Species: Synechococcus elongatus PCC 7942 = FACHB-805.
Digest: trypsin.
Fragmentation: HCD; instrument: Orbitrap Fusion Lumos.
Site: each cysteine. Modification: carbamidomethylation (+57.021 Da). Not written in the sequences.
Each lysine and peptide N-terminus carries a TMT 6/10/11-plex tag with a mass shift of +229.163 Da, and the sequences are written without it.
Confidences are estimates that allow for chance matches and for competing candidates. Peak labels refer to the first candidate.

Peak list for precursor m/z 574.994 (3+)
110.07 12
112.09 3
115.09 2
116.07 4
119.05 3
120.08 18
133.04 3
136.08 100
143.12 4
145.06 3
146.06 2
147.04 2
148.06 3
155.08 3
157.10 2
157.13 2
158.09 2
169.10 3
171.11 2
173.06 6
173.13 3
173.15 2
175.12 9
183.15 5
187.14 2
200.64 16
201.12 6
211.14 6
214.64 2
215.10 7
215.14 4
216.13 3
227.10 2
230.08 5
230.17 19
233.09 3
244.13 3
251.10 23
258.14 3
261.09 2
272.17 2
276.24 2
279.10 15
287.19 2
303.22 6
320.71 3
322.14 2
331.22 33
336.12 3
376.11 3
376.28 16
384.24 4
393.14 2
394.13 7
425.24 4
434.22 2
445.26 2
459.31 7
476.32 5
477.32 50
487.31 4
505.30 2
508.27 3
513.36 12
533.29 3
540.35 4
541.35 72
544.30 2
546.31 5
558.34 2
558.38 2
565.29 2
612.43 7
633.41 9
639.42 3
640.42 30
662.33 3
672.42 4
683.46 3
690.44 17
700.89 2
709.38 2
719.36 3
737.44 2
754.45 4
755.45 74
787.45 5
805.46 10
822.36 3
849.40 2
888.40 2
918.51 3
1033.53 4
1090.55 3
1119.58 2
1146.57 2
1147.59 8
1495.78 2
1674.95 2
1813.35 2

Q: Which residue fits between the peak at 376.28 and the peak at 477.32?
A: Gap 101.04: threonine (T), residue mass 101.05.

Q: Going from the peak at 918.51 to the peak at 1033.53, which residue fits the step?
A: Between the peaks lies a gap of 115.02, matching aspartate (D), for which the residue mass is 115.03.

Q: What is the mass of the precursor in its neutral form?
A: 1721.960 Da, obtained as 3 × (m/z − 1.00728).

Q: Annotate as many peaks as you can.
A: y(1)+ +K 376.28, y(2)+ +T 477.32, y(4)+ +GV 633.41, y(5)+ +G 690.44, y(6)+ +D 805.46, b(1)+ +T 331.22, b(3)+ +PL 541.35, b(4)+ +V 640.42, b(5)+ +D 755.45, b(6)+ +Y 918.51, b(7)+ +D 1033.53, b(8)+ +G 1090.55, b(9)+ +G 1147.59, y(2)-H2O+ 459.31, y(3)-H2O+ 558.38, y(5)-H2O+ 672.42, y(6)-H2O+ 787.45, b(5)-H2O+ 737.44, a(1)+ 303.22, a(3)+ 513.36, a(4)+ 612.43, a(9)+ 1119.58, internal DG-CO 145.06, internal GV 157.10, internal DG 173.06, internal VT-CO 173.13, internal PL-CO 183.15, internal VT 201.12, internal PL 211.14, internal VD 215.10, internal DGG 230.08, internal DY-CO 251.10, internal GVT 258.14, internal DY 279.10, internal YDG 336.12, internal YDGG 393.14, internal DYD 394.13, internal PLVD 425.24, immonium Y 136.08, cleaved tag 230.17

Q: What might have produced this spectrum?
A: TPLVDYDGGVTK (prob. 0.99)

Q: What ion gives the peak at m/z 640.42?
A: It is b(4)+ at m/z 640.42: the first 4 residues (TPLV), charge 1+.

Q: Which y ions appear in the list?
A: y1, y2, y4, y5 and y6.

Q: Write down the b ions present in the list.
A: b1, b3, b4, b5, b6, b7, b8 and b9.

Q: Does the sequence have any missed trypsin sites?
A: It has none.